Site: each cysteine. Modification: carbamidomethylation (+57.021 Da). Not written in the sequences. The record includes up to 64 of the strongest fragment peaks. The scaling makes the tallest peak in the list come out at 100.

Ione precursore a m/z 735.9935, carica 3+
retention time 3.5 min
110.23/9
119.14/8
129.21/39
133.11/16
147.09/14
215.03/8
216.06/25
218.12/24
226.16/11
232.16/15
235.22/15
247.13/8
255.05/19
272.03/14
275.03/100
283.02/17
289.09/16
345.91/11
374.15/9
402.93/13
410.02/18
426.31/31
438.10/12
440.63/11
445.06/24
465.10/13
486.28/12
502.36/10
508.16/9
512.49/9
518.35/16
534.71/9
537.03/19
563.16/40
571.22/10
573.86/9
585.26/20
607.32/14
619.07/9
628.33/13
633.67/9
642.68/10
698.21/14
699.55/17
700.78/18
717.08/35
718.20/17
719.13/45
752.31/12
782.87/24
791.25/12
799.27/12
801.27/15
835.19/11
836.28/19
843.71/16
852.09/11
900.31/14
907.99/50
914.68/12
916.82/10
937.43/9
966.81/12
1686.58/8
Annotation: 147.09 (y1) | 218.12 (y2) | 289.09 (y3) | 426.31 (y4) | 836.28 (y7) | 937.43 (y8) | 835.19 (y15 2+) | 916.82 (y16 2+) | 966.81 (y17 2+) | 698.21 (y18 3+) | 717.08 (y19 3+) | 275.03 (b3) | 374.15 (b4) | 537.03 (b5) | 752.31 (b7) | 272.03 (y3-NH3) | 782.87 (y14-H2O 2+) | 907.99 (y16-H2O 2+) | 247.13 (a3) | 129.21 (y1-H2O or b3-H2O 2+) | 563.16 (y5 or b10 2+) | 719.13 (y13-H2O 2+ or y13-NH3 2+)
Proposed peptides:
* GGCVYSKEEDGSTCLHHAAK (0.99)
Mods: only the fixed ones
Calculated monoisotopic mass: 2204.9579 Da
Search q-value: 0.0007
Precursor neutral mass: 2204.959 Da

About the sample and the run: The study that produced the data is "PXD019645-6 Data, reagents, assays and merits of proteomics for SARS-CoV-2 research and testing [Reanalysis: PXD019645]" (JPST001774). Digested with trypsin. Spectra from Orbitrap Fusion Lumos. MS2 resolution: low (0.5 m/z tolerance).